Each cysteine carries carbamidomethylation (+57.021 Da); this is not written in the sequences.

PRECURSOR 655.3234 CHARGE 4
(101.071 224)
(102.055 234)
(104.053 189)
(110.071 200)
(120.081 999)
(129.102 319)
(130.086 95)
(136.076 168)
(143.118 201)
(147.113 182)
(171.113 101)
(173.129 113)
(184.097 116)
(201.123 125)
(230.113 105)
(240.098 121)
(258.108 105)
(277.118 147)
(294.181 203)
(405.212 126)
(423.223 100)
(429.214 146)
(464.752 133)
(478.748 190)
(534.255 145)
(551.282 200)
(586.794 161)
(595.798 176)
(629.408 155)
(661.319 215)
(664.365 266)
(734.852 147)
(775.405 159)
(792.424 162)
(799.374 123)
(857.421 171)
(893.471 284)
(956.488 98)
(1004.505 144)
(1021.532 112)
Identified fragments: 147.113 y1 | 294.181 y2 | 423.223 y3 | 551.282 y4 | 664.365 y5 | 792.424 y6 | 893.471 y7 | 1021.532 y8 | 857.421 b9 | 429.214 b9^2 | 956.488 b10 | 478.748 b10^2 | 595.798 b12^2 | 661.319 b13^2 | 734.852 b14^2 | 799.374 b15^2 | 129.102 y1-H2O | 130.086 y1-NH3 | 405.212 y3-H2O | 534.255 y4-NH3 | 775.405 y6-NH3 | 1004.505 y8-NH3 | 586.794 b12-H2O^2 | 230.113 int. QT | 240.098 int. EQ-H2O | 258.108 int. EQ | 277.118 int. FE | 101.071 immonium Q | 102.055 immonium E | 104.053 immonium M | 120.081 immonium F
Best hit: KRAGGANSN[+0.9840]VFSMFEQTQIQEFK (weak, 55%); else KRAGGAN[+0.9840]SNVFSMFEQTQIQEFK (weak, 40%)
Positional isomers that this scan does not fully resolve.
Protein match: Myosin regulatory light chain 2, ventricular/cardiac muscle isoform (MYL2, P10916)
Residues: 8-30
Observed mass: 2617.264 Da

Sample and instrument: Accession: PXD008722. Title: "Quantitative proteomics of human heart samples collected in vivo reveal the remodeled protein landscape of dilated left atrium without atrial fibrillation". Source organism: Homo sapiens. For digestion, trypsin was used. Instrument = Q Exactive; fragmentation = HCD.